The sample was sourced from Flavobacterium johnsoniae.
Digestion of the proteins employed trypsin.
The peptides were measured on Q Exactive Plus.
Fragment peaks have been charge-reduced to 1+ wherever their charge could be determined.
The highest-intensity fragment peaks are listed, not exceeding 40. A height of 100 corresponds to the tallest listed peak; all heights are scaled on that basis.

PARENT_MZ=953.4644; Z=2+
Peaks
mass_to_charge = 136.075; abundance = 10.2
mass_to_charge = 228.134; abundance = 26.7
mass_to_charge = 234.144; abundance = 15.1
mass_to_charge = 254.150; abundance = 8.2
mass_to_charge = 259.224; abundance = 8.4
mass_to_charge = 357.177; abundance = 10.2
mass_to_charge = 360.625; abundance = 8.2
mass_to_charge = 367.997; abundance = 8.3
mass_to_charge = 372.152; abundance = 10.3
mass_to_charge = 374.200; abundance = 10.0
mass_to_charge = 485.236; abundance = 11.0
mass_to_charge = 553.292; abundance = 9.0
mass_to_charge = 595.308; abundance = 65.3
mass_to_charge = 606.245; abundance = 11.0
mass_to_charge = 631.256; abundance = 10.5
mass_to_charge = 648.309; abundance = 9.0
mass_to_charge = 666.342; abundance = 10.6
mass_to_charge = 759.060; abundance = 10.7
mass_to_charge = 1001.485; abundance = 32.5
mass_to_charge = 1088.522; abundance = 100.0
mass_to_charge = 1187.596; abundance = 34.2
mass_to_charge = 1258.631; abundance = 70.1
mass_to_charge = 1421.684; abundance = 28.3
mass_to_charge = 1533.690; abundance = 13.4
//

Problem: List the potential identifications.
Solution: INEQYAVSFTSAPTYSK, probability 0.99

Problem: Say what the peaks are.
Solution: imm Y at 136.075, b2 at 228.134, y2 at 234.144, b3 at 357.177, NEQ internal at 372.152, b4 at 485.236, y5 at 595.308, b5 at 648.309, y6 at 666.342, y9 at 1001.485, y10 at 1088.522, y11 at 1187.596, y12 at 1258.631, y13 at 1421.684

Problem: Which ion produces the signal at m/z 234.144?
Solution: The peak at m/z 234.144 belongs to y2, i.e. the last 2 residues (SK), charge 1+.